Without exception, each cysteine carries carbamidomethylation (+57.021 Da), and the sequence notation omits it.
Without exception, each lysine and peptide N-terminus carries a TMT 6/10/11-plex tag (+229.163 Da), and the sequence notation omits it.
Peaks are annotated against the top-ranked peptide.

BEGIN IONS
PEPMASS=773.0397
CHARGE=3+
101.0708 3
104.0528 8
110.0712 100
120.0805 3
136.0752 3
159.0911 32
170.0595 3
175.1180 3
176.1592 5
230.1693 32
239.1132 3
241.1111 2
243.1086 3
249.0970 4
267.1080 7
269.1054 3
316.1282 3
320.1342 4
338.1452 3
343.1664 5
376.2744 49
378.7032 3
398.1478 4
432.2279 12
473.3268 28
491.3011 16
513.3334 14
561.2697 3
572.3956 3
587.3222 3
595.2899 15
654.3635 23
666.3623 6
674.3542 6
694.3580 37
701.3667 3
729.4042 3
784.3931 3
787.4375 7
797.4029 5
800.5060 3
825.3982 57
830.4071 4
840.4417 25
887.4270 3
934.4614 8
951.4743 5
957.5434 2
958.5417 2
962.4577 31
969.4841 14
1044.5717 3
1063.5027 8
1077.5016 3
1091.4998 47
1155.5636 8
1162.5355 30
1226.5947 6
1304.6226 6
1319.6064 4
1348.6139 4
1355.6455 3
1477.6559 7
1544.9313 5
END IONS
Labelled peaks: y1 (376.2744); y2 (491.3011); y3 (654.3635); y4 (840.4417); y5 (969.4841); y6 (1155.5636); y7 (1226.5947); y8 (1355.6455); b2 (432.2279); b3 (595.2899); b4 (694.3580); b5 (825.3982); b6 (962.4577); b7 (1091.4998); b8 (1162.5355); b9 (1348.6139); b10 (1477.6559); y5-H2O (951.4743); a4 (666.3623); a5 (797.4029); a6 (934.4614); a7 (1063.5027); HE-CO internal (239.1132); MH-CO internal (241.1111); HE-H2O internal (249.0970); HE internal (267.1080); MH internal (269.1054); WE internal (316.1282); HEA-H2O internal (320.1342); HEA internal (338.1452); MHE internal (398.1478); Imm-M (104.0528); Imm-H (110.0712); Imm-Y (136.0752); Imm-W (159.0911); tag ion (230.1693)
Likeliest peptide: SDYVMHEAWEWYDK, 0.99
Modifications: only the fixed ones | Molecular formula: C102[13C]8H151N21[15N]2O30S | Calculated monoisotopic mass: 2316.0927 Da | Precursor mass error: +2.0 ppm | Share of listed intensity explained: 82% | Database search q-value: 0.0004 | Protein match: Protein DD3-3 (NEMVEDRAFT_v1g237252, A7SGR6) | Neutral mass: 2316.097 Da | Order taken from the database: S1-D2

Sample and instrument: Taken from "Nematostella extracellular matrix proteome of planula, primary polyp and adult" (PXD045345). The analysed material came from Nematostella vectensis. Experimental condition: material: decellularized mesoglea (extracellular matrix). Proteolytic enzyme: trypsin. The measurements were made on Q Exactive.